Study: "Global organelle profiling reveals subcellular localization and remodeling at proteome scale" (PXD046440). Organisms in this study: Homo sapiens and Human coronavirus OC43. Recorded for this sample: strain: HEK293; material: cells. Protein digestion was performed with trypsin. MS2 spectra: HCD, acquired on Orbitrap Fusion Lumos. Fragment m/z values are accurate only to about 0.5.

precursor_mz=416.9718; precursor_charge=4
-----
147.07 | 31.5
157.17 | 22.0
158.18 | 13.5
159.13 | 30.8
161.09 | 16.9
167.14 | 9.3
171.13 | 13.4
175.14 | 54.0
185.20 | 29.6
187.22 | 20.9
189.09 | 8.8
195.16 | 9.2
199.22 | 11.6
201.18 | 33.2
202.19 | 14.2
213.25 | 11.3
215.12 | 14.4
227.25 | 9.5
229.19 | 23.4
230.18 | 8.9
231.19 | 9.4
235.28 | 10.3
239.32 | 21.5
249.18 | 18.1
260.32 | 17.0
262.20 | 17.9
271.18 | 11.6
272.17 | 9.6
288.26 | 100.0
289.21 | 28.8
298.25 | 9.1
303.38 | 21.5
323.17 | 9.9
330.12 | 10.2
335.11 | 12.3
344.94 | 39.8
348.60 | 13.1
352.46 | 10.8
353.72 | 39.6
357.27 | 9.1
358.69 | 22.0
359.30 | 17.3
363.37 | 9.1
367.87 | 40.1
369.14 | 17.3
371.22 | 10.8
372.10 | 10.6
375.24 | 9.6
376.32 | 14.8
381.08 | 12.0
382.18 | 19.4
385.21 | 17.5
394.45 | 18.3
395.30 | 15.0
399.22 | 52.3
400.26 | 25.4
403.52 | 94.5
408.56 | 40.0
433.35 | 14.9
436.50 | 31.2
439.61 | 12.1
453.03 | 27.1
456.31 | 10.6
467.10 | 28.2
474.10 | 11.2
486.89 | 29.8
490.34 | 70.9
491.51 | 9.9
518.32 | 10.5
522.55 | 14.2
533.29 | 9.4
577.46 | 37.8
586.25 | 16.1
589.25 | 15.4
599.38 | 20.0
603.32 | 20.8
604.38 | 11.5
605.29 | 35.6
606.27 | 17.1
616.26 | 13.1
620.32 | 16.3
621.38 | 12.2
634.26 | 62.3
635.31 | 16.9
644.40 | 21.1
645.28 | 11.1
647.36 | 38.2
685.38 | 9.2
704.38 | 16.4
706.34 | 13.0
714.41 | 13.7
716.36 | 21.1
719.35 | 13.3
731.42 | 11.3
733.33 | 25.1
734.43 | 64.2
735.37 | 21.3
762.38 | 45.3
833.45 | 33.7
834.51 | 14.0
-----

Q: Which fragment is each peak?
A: y5 = 490.34, y7 = 634.26, b7 = 833.45, a2 = 201.18, y1 = 147.07, y8 = 733.33, b2 = 229.19, b5 = 599.38, y2 = 262.20, y7 iso1 = 635.31, b7 iso1 = 834.51, y7-H2O = 616.26, b3 = 330.12, y5 iso1 = 491.51

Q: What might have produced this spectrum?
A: {"VETLRPHVVGSGGNDK": 0.99}

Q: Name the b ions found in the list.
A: b2, b3, b5 and b7.

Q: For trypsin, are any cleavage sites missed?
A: No missed cleavages.

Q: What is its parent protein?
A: Serine/threonine-protein kinase MARK2 (MARK2, Q7KZI7, Homo sapiens), residues 665 to 680.